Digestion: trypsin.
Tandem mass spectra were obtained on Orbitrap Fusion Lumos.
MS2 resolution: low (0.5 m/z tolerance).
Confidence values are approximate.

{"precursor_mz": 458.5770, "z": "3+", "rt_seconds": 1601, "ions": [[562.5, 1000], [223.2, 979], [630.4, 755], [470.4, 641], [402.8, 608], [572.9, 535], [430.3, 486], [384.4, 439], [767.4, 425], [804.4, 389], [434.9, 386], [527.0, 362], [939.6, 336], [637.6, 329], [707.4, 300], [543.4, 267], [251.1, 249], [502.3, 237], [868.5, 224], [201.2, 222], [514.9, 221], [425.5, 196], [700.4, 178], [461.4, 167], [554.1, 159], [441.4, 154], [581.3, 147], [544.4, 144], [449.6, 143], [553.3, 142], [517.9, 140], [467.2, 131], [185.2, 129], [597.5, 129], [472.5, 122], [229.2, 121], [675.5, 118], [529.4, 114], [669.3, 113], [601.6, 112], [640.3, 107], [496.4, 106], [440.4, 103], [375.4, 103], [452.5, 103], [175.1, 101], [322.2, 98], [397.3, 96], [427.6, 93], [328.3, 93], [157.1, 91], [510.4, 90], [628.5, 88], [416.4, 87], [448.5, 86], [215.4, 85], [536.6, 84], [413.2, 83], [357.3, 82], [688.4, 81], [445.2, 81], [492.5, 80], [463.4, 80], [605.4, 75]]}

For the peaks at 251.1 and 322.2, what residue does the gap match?
Gap 71.1: alanine (A), residue mass 71.0.

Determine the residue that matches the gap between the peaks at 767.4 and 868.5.
Gap of 101.1 observed, consistent with residue mass 101.0 for threonine (T).

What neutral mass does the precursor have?
(m/z − 1.00728) × 3 = 1372.709 Da.

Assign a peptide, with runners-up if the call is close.
SYAIATHSLPSAR
Match probability: 99%
Alternatives: none close

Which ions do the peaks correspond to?
175.1 [y1] | 430.3 [y4] | 543.4 [y5] | 630.4 [y6] | 767.4 [y7] | 384.4 [y7^2+] | 868.5 [y8] | 434.9 [y8^2+] | 939.6 [y9] | 470.4 [y9^2+] | 527.0 [y10^2+] | 562.5 [y11^2+] | 251.1 [b2] | 322.2 [b3] | 416.4 [b8^2+] | 157.1 [y1-H2O] | 229.2 [y2-NH3] | 413.2 [y4-NH3] | 223.2 [a2] | 375.4 [y7-H2O^2+ or y11^3+]

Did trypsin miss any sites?
None present.

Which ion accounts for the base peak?
m/z 562.5 is assigned as y11^2+, that is, the last 11 residues (AIATHSLPSAR), charge 2+.

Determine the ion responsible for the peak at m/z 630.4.
The signal at m/z 630.4 corresponds to y6, namely the last 6 residues (SLPSAR), charge 1+.